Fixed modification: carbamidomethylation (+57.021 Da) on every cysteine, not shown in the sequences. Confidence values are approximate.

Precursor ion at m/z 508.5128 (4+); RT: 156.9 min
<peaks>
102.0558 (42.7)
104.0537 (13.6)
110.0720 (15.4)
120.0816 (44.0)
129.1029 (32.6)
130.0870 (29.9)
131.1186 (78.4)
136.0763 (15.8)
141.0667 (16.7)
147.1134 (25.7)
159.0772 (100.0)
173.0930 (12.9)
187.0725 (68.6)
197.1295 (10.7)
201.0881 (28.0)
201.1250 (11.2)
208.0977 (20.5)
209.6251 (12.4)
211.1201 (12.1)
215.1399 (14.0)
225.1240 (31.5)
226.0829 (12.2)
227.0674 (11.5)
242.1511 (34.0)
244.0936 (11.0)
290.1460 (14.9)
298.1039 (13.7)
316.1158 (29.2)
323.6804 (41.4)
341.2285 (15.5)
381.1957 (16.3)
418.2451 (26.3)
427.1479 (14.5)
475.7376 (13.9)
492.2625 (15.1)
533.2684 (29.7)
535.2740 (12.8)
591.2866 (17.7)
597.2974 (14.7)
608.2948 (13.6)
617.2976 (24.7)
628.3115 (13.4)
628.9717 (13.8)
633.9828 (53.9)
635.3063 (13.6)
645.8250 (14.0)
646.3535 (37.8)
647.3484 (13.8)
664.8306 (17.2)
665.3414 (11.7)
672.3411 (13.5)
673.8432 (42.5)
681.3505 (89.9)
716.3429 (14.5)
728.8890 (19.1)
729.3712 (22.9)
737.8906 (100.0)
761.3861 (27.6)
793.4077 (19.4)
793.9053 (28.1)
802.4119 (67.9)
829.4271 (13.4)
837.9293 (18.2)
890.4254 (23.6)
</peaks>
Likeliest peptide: LQDAEIARLMEDLDRN[Deamidated]K [99%]
PTMs: deamidation on N16
Chemical formula: C84H143N25O31S
Calculated mass: 2030.0103 Da
Precursor mass error: +5.8 ppm
Intensity explained: 67%
Residues the ladder does not order: L1-Q2, R8-M10, R15-N16
Interpreted peaks: {"Imm-E": 102.0558, "Imm-M": 104.0537, "y1-H2O": 129.1029, "y1-NH3": 130.0870, "y1": 147.1134, "internal DA-CO": 159.0772, "internal AE-CO": 173.0930, "internal DA": 187.0725, "internal AE": 201.0881, "y3²⁺": 209.6251, "b2-NH3": 225.1240, "b2": 242.1511, "internal QD": 244.0936, "internal DAE-H2O": 298.1039, "internal DAE": 316.1158, "y5²⁺": 323.6804, "internal IAR": 341.2285, "y6²⁺": 381.1957, "y3": 418.2451, "y12³⁺": 492.2625, "y4": 533.2684, "y13³⁺": 535.2740, "y15³⁺": 597.2974, "b16³⁺": 628.9717, "y10²⁺": 645.8250, "y5": 646.3535, "y11-H2O²⁺": 672.3411, "y11²⁺": 681.3505, "y12-H2O²⁺": 728.8890, "y12-NH3²⁺": 729.3712, "y12²⁺": 737.8906, "y6": 761.3861, "y13-H2O²⁺": 793.4077, "y13-NH3²⁺": 793.9053, "y13²⁺": 802.4119, "y14²⁺": 837.9293, "y7": 890.4254}

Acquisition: Species sampled: Homo sapiens. Recorded for this sample: method: Q Exactive, LC-MS/MS. Digestion protease: trypsin. Fragmentation was carried out by HCD.